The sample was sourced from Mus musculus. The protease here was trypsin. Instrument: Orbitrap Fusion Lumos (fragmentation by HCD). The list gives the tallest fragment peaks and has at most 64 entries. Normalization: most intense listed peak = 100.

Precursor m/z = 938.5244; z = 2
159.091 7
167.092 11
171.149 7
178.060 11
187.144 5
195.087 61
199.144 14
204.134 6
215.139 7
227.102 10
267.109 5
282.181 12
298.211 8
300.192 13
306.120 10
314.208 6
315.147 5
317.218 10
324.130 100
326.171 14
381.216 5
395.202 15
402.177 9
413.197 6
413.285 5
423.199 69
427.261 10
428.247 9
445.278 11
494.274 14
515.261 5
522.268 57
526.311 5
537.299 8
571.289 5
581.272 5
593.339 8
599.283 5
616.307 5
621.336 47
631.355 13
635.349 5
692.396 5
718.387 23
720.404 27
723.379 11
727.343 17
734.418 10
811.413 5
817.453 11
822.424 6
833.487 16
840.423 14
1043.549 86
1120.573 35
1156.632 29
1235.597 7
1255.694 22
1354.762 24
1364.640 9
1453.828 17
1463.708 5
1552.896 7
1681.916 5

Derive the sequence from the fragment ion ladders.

Taking the precursor at m/z 938.5244 with its charge of 2+, we get a neutral mass of 1875.034 Da.

We read the y series from the C-terminus, starting from water plus a proton (19.018):
y2 204.134: +185.116 = possibly G + K (order not shown)
y3 317.218: +113.084 = L/I
y4 445.278: +128.060 = Q
y5 631.355: +186.077 = W
y6 718.387: +87.032 = S
y7 817.453: +99.066 = V
y9 1043.549: +226.096 = possibly E + P (order not shown)
y10 1156.632: +113.083 = L/I
y11 1255.694: +99.062 = V
y12 1354.762: +99.068 = V
y13 1453.828: +99.066 = V
y14 1552.896: +99.068 = V
Step from the last y ion to MH+: 323.15 = possibly H + W (order not shown)

Take a proton (1.007) as the start and read the b series from the N-terminus:
b2 195.087: +194.080 = possibly G + H (order not shown)
b3 324.130: +129.043 = E
b4 423.199: +99.069 = V
b5 522.268: +99.069 = V
b6 621.336: +99.068 = V
b7 720.404: +99.068 = V
b8 833.487: +113.083 = L/I

These steps get as far as [194.080 Da]EVVVVL[226.096 Da]VSWQL[185.116 Da], leaving the gaps open. Leu and Ile weigh the same, so both are written L.

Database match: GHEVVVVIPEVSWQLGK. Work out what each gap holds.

194.080: GH, 194.080 by calculation
226.096: PE, 226.095 by calculation
185.116: GK, 185.116 by calculation
The peptide's calculated mass is 1875.025 Da.

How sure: secure
Fragment matches: y2+ = 204.134, y3+ = 317.218, y4+ = 445.278, y5+ = 631.355, y6+ = 718.387, y7+ = 817.453, y9+ = 1043.549, y10+ = 1156.632, y11+ = 1255.694, y12+ = 1354.762, y13+ = 1453.828, y14+ = 1552.896, b2+ = 195.087, b3+ = 324.130, b4+ = 423.199, b5+ = 522.268, b6+ = 621.336, b7+ = 720.404, b8+ = 833.487, y3-NH3+ = 300.192, y4-NH3+ = 428.247, b3-H2O+ = 306.120, a2+ = 167.092, a4+ = 395.202, a5+ = 494.274, a6+ = 593.339, internal VV-CO = 171.149, internal VV = 199.144, internal PE = 227.102, internal HE = 267.109, internal VVV = 298.211, internal WQ = 315.147, internal PEV = 326.171, internal SWQ = 402.177, internal SWQL = 515.261, internal PEVSW = 599.283, internal PEVSWQ = 727.343, immonium W = 159.091